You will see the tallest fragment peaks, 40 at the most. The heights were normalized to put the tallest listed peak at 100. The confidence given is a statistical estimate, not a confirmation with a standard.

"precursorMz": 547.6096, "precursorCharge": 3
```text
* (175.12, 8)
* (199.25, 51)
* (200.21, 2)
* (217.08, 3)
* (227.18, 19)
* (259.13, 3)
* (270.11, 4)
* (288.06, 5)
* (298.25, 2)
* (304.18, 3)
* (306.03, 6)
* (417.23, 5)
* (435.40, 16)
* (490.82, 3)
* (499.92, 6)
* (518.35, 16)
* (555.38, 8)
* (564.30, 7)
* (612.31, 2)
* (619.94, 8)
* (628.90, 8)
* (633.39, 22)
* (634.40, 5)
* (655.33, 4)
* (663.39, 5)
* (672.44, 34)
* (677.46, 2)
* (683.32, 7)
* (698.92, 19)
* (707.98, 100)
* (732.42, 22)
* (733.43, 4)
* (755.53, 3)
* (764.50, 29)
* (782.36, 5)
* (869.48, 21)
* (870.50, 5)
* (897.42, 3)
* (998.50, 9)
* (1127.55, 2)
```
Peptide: ILASEEEHVDTLER
Certainty: high
Modifications: none
Elemental formula: C69H113N19O27
Precursor mass error: +1.0 ppm
Intensity explained: 91%
Cleavages seen: 13 of 13
Residues the ladder does not order: none
Peaks accounted for: y1 = 175.12 | a2 = 199.25 | b2 = 227.18 | b3 = 298.25 | y2 = 304.18 | y3 = 417.23 | y7++ = 435.40 | y8-H2O++ = 490.82 | y8++ = 499.92 | y4 = 518.35 | y9-H2O++ = 555.38 | y9++ = 564.30 | y10-H2O++ = 619.94 | y10++ = 628.90 | y5 = 633.39 | y5 isotope = 634.40 | y11-H2O++ = 663.39 | y11++ = 672.44 | y12-H2O++ = 698.92 | y12++ = 707.98 | y6 = 732.42 | y6 isotope = 733.43 | y13-H2O++ = 755.53 | y13++ = 764.50 | y7 = 869.48 | y7 isotope = 870.50 | y8 = 998.50 | y9 = 1127.55

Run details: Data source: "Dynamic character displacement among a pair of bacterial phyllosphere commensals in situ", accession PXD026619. Species in the dataset: Rhizobium sp. Leaf68 and Sphingomonas sp. Leaf257. The peptides result from digestion with trypsin. Acquired on Orbitrap Fusion with HCD. Low-resolution MS/MS; allow 0.5 m/z on fragment masses.